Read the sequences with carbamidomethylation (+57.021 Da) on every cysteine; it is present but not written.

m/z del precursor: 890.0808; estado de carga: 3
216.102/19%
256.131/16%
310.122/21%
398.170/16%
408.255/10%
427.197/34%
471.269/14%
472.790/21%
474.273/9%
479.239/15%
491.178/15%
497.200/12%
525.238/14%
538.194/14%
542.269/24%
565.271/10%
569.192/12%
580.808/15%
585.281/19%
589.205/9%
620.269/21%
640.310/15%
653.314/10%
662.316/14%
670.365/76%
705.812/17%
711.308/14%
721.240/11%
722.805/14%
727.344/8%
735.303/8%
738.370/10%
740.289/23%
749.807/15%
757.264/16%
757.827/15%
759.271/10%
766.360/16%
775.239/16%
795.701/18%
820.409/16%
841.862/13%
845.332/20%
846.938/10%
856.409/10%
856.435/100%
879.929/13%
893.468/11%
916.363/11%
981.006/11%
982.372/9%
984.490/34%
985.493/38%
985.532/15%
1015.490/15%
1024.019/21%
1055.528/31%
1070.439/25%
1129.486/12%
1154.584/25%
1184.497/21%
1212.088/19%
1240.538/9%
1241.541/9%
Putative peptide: AASSQPGAGGGGDGNMQAVAQGEGAAAAGPR
Probability: 90%
Mods: none; Calculated mass: 2667.2056 Da; Precursor mass error: +5.6 ppm; Matched intensity: 31%; Bond coverage: 7 of 30; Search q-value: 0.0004; From protein: Uncharacterized protein (CHLRE_02g145452v5, A8J0V9); Taxon: Chlamydomonas reinhardtii; Observed mass: 2667.221 Da; Residues the ladder does not order: A1-G9, G10-N15, M16-V19, G22-E23, G24-A26, A27-R31
Ion assignments: 427.197 b5-H2O; 471.269 y5; 670.365 y8; 727.344 b9; 856.435 y10; 984.490 y11; 985.493 y11+i; 1055.528 y12; 1184.497 b15

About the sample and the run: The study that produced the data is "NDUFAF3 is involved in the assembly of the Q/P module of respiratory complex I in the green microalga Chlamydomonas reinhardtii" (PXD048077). Biological source: Chlamydomonas reinhardtii. The sample: material: purified mitochondria; extract: immunoprecipitation eluate. Enzyme: trypsin. Instrument of acquisition: Q Exactive.